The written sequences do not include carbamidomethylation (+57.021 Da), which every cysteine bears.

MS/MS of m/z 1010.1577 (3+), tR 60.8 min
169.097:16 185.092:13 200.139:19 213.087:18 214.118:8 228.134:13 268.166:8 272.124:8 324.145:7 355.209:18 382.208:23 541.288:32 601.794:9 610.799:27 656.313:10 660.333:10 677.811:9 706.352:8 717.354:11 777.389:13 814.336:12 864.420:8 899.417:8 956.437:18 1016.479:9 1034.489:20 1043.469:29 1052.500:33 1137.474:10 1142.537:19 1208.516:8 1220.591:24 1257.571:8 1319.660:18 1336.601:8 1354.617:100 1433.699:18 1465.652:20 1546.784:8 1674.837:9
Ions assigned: internal PA (169.10), b2 (185.09), y2-H2O (200.14), internal PD (213.09), internal VN (214.12), internal NI (228.13), internal PAV (268.17), b3 (272.12), internal WH (324.15), y3 (355.21), internal PAVN (382.21), y4 (541.29), b13-H2O(2+) (601.79), b13(2+) (610.80), y5 (656.31), b14(2+) (660.33), y12(2+) (677.81), b7 (706.35), b15(2+) (717.35), b8 (777.39), b9 (864.42), y7 (899.42), y8 (956.44), b11-H2O (1034.49), y9 (1043.47), b11 (1052.50), y10 (1142.54), b13 (1220.59), y11 (1257.57), b14 (1319.66), y12-H2O (1336.60), y12 (1354.62), b15 (1433.70), y13-NH3 (1465.65), b16 (1546.78), b17 (1674.84)
Likeliest peptide: SPSPTVHASSTPAVNIQPDVSGGWDWHAK
Reliability: secure, 99%
Also possible: -
PTMs: none | Elemental formula: C134H198N38O43 | Theoretical neutral mass: 3027.4475 Da | Explained intensity: 94% | Backbone bonds with an ion: 19 of 28 | Protein match: Auxilin (DNAJC6, O75061) | Residues: 616-644 | Observed mass: 3027.451 Da | Order not shown by the fragments: S1-P2, P4-H7, S10-T11, P12-A13, G23-W24, H27-K29

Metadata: The sample was sourced from Homo sapiens. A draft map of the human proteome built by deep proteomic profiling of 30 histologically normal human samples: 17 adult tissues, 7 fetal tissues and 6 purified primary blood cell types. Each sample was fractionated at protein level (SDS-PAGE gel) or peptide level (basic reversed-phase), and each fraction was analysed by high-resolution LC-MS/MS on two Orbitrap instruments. Proteins were subjected to digestion with trypsin. Fragmentation type: HCD.